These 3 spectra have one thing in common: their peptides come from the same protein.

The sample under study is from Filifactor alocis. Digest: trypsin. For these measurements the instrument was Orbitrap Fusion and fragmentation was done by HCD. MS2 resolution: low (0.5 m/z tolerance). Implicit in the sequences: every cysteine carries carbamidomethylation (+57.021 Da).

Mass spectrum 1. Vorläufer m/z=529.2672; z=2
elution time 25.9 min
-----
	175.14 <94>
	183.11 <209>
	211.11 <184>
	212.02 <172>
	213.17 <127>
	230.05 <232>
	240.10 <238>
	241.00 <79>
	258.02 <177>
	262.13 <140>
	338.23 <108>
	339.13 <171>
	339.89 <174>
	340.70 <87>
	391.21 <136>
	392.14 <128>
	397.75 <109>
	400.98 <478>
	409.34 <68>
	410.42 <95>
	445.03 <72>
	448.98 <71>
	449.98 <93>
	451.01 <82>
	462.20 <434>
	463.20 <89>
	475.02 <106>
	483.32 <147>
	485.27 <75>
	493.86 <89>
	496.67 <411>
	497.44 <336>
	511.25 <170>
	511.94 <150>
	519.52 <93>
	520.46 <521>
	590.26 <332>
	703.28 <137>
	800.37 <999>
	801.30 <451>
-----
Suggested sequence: QEPLQAESR [99%]
Fragment matches:
800.37  y7
520.46  precursor-H2O^2+
400.98  y7^2+
801.30  y7 13C
462.20  y4
590.26  y5
240.10  b2-H2O
230.05  a2
258.02  b2
262.13  y2
703.28  y6
391.21  y3
175.14  y1
463.20  y4 13C
445.03  y4-NH3

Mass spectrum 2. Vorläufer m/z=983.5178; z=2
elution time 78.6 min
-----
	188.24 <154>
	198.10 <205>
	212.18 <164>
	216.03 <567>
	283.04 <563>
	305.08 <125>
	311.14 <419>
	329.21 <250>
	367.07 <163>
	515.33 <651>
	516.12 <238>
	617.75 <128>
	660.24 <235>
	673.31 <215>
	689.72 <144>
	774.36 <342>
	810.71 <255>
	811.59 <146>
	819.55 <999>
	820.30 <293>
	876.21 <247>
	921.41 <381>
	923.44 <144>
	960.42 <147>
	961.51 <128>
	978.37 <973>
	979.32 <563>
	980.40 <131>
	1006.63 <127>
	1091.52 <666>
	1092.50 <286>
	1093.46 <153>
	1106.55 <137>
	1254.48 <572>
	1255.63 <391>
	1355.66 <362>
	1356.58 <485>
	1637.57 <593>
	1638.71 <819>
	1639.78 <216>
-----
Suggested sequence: NTLPNATYIGFTGTPISAK [99%]
Fragment matches:
819.55  y16^2+
978.37  y10
1091.52  y11
515.33  y5
1254.48  y12
216.03  b2
979.32  y10 13C
311.14  b3-H2O
1255.63  y12 13C
921.41  y9
1355.66  y13
774.36  y8
1092.50  y11 13C
329.21  b3
876.21  y17^2+
673.31  y7
198.10  b2-H2O
960.42  y10-H2O or a9
305.08  y3

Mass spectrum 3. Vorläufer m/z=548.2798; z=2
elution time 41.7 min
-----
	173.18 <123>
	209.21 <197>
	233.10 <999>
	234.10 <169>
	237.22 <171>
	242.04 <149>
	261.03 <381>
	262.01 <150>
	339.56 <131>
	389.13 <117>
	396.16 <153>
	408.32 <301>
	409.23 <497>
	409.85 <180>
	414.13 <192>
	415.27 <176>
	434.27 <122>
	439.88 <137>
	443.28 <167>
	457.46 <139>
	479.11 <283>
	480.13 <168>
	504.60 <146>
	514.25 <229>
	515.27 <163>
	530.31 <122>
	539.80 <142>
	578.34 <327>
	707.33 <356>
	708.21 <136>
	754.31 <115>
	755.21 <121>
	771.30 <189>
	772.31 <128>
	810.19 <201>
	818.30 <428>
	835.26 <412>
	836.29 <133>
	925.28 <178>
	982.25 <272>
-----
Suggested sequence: FLQEVANM[Oxidation]K [99%]
Fragment matches:
233.10  a2
818.30  y7-NH3
835.26  y7
261.03  b2
707.33  y6
578.34  y5
408.32  y3
479.11  y4
708.21  y6 13C
836.29  y7 13C
389.13  b3

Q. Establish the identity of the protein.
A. Type I restriction enzyme endonuclease subunit (hsdR, D6GQR3).

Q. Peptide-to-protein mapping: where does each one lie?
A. QEPLQAESR (339-347), NTLPNATYIGFTGTPISAK (425-443), FLQEVANMK (843-851).

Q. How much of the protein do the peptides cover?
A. That is 37 of 1047 residues, so 4%.